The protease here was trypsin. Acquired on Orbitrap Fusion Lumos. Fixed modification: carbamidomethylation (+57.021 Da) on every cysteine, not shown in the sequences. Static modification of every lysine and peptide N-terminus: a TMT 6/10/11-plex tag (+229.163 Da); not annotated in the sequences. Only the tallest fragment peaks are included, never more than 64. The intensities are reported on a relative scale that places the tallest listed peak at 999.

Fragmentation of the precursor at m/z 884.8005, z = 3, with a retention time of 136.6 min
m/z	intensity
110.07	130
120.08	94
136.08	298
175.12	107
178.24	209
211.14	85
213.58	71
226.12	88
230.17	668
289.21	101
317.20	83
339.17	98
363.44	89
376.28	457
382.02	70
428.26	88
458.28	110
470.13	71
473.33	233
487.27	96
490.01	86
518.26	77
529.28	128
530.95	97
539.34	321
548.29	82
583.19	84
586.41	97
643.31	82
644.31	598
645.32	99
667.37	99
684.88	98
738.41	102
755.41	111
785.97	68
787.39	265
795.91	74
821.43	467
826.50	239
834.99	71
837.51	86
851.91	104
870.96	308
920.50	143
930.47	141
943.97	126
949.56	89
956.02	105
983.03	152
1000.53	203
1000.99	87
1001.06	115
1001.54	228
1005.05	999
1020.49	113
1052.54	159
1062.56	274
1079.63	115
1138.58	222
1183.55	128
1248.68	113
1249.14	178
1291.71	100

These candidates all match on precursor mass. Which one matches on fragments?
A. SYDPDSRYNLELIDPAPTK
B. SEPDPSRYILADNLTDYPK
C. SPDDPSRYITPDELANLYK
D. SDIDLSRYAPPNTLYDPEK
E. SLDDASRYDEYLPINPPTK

C; SPDDPSRYITPDELANLYK.

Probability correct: 0.99
Assigned peaks: {"Y immonium": 136.08, "cleaved tag": 230.17, "a1": 289.21, "b1": 317.20, "y1": 376.28, "b3": 529.28, "y2": 539.34, "b4": 644.31, "b12^2+": 787.39, "y5": 837.51, "b13^2+": 851.91, "b15^2+": 943.97, "b16^2+": 1000.99, "y15^2+": 1005.05, "y16^2+": 1062.56, "y7": 1079.63, "y9": 1291.71}